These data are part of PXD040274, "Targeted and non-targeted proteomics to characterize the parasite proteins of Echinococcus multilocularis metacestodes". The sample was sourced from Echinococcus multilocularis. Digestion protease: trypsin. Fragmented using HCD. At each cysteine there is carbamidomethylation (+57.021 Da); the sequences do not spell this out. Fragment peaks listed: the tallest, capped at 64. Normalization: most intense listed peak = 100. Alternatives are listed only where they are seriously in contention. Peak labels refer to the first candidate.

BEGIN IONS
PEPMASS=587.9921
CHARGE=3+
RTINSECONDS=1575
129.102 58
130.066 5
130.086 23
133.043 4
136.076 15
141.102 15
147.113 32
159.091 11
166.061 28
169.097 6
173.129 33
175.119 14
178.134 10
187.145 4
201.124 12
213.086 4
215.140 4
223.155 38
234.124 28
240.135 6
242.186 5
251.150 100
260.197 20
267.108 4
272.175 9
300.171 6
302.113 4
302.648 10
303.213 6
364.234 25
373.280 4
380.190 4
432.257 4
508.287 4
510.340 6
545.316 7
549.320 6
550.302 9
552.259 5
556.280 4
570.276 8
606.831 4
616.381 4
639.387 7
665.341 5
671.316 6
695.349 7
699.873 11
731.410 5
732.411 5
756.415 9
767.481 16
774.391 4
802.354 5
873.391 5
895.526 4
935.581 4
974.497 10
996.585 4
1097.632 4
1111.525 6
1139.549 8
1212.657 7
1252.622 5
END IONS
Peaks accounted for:
m/z 147.113: y1 +K
m/z 260.197: y2 +L
m/z 373.280: y3 +I
m/z 187.145: y3++
m/z 510.340: y4 +H
m/z 639.387: y5 +E
m/z 767.481: y6 +K
m/z 996.585: y8 +TQ
m/z 1097.632: y9 +T
m/z 549.320: y9++
m/z 1212.657: y10 +D
m/z 606.831: y10++
m/z 699.873: y11++ +W
m/z 756.415: y12++ +I
m/z 550.302: y13+++ +H
m/z 251.150: b2 +LH
m/z 364.234: b3 +I
m/z 665.341: b5 +WD
m/z 1252.622: b10
m/z 695.349: b11++ +H
m/z 129.102: y1-H2O
m/z 130.086: y1-NH3
m/z 242.186: y2-H2O
m/z 223.155: a2
m/z 267.108: EH internal
m/z 272.175: IW-CO internal
m/z 300.171: IW internal
m/z 302.113: WD internal
m/z 380.190: EHI internal
m/z 508.287: KEHI internal
m/z 552.259: HIWD internal
m/z 159.091: imm. W
Putative peptide: LHIWDTTQKEHILK, 99%
PTMs: none
Monoisotopic mass: 1760.9574 Da
Mass error: -1.6 ppm
Share of listed intensity explained: 61%
Bonds covered: 12 of 13
Protein match: Actin interacting protein 1 (EmuJ_000994400, A0A068YBR6)
Residues: 82-95
Organism: Echinococcus multilocularis
Stretches of unproven order: T7-Q8